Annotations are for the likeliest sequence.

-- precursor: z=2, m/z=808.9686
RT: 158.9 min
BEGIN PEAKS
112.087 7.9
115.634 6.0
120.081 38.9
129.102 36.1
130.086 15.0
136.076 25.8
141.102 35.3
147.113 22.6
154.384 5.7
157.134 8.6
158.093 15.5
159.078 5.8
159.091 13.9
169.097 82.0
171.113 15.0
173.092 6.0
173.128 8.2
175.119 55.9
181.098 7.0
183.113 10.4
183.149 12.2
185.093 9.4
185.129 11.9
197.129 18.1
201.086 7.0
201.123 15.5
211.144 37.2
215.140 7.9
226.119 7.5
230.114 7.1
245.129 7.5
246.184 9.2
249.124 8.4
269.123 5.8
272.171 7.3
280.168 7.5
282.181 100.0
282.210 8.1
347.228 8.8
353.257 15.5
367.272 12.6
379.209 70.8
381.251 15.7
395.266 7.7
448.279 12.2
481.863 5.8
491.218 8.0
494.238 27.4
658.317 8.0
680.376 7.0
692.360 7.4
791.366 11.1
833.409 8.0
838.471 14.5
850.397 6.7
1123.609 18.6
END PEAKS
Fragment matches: y1 +K = 147.113; y2 +V = 246.184; y3 +T = 347.228; y4 +T = 448.279; y8 = 838.471; y11 +GEV = 1123.609; b2 +IP = 211.144; b3 +A = 282.181; b4 +L = 395.266; y1-H2O = 129.102; y1-NH3 = 130.086; a2 = 183.149; a4 = 367.272; internal-PALV = 381.251; imm Y = 136.076
Top hit: IPALVGEVGGYLTTVK
Conf.: confident
Other possibilities: none found
PTMs: none | Calculated mass: 1615.9185 Da | Error: +2.6 ppm | Bonds covered: 9 of 15 | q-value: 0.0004 | Protein match: AAA+ ATPase domain-containing protein (CHLRE_06g297850v5, A0A2K3DQQ4) | Protein positions: 1578-1593 | Organism: Chlamydomonas reinhardtii | Order not fixed by the main ion series: I1-P2, G6-V8, G9-L12

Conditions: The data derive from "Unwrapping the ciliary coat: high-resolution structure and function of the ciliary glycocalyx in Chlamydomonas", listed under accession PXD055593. The sample was prepared from Chlamydomonas reinhardtii. The study characterises the ciliary glycocalyx of Chlamydomonas reinhardtii, whose main component is the mucin-like glycoprotein FMG1B, using cryo-EM, cryo-ET and proteomics, and compares wild type with fmg1b and fmg1a-fmg1b mutants. The runs deposited here are in-source CID LC-MS/MS analyses of isolated cilia from the wild-type strain, used to identify N-glycosites of FMG1B. Conditions of this sample: strain: M32; genotype: wild type; material: isolated cilia. Protease used: trypsin. Acquired on Q Exactive HF with HCD.